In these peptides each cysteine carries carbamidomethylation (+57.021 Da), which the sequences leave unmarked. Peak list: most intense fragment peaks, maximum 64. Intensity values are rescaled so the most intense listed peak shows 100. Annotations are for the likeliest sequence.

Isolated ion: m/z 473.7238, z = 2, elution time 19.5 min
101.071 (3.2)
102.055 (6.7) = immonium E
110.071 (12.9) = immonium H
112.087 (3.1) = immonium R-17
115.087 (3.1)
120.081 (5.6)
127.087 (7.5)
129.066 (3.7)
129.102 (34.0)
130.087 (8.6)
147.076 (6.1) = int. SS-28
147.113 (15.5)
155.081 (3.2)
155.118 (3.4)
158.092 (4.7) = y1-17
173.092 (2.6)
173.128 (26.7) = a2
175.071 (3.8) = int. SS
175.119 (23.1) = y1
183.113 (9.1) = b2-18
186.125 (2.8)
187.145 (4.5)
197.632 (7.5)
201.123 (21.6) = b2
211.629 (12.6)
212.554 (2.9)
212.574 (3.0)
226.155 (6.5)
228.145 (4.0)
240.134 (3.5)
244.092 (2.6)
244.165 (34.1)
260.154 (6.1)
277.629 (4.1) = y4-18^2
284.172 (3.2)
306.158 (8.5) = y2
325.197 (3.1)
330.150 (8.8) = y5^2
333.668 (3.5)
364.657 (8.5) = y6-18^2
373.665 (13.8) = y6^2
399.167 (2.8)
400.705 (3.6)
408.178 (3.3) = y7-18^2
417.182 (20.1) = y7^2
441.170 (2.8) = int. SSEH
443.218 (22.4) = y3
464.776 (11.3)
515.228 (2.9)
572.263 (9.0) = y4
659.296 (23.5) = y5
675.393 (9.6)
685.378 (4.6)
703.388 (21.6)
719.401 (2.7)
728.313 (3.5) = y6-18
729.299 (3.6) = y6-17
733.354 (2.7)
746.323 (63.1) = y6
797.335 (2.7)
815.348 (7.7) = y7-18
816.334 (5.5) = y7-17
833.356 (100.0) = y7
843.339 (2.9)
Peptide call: ISSSEHMR [99%]
Modified residues: none
Chemical formula: C37H63N13O14S
Calculated monoisotopic mass: 945.4338 Da
Bonds covered: 7 of 7
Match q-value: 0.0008
Protein's organism: Mus musculus
Neutral mass: 945.433 Da

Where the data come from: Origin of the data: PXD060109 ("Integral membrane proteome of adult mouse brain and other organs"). organism=Mus musculus. Membrane preparations extracted with 100 mM Na2CO3 pH 11, pellets solubilized in ComplexioLyte91, short SDS-PAGE, in-gel tryptic digestion; nanoLC C18 reversed-phase, LTQ Orbitrap XL (also Q Exactive HF-X), label-free quantification. Recorded for this sample: genotype: wild type; material: skeletal muscle; extract: integral membrane fraction (carbonate-extracted); time: adult. Enzymatic digestion was performed using trypsin.